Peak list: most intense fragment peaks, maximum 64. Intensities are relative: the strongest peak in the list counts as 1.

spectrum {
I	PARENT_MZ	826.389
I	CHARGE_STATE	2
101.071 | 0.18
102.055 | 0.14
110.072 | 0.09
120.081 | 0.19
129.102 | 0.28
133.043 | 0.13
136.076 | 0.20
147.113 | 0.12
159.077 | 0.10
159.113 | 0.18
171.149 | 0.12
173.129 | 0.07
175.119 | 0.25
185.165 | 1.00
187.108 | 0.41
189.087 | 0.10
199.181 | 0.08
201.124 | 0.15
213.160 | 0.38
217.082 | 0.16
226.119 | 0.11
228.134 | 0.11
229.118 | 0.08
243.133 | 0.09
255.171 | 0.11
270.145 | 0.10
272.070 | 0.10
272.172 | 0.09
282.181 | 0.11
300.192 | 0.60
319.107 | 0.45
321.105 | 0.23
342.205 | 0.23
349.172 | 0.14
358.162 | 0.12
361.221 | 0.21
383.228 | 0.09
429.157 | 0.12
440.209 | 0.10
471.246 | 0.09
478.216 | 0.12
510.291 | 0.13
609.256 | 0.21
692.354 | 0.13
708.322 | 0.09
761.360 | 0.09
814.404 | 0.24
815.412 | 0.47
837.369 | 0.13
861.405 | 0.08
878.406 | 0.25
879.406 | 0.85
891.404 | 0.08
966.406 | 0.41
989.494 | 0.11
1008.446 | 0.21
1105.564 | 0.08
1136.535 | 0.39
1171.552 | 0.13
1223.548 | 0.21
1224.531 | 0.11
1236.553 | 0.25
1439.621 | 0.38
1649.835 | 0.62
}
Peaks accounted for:
mz,ion
147.113,y1 +K
349.172,y3 +SD
478.216,y4 +E
609.256,y5 +M
708.322,y6 +V
837.369,y7 +E
966.406,y8 +E
1223.548,y11 +SGI
1439.621,y13 +SE
213.160,b2 +VI
300.192,b3 +S
815.412,b8
129.102,y1-H2O
282.181,b3-H2O
185.165,a2
358.162,internal EEV
471.246,internal IEEV
102.055,imm E
Candidate peptides:
- VISESGIEEVMESDK (very strong)
Formula: C68H114N16O29S
Calculated mass: 1650.7658 Da
Intensity explained: 37%
Bond coverage: 10 of 14
From protein: Eukaryotic translation initiation factor 3 subunit L (Tb10.70.2570, Q38BD7)
Protein positions: 162-176
Observed mass: 1650.763 Da
Order taken from the database: V1-I2, S5-I7, S13-D14

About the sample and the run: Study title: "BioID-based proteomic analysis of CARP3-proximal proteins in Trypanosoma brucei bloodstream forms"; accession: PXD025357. The biological source of the sample is Trypanosoma brucei. Proteolytic enzyme: trypsin. Note that the instrument was Q Exactive. Processing: isotope clusters collapsed and converted to charge 1; other peaks left as measured.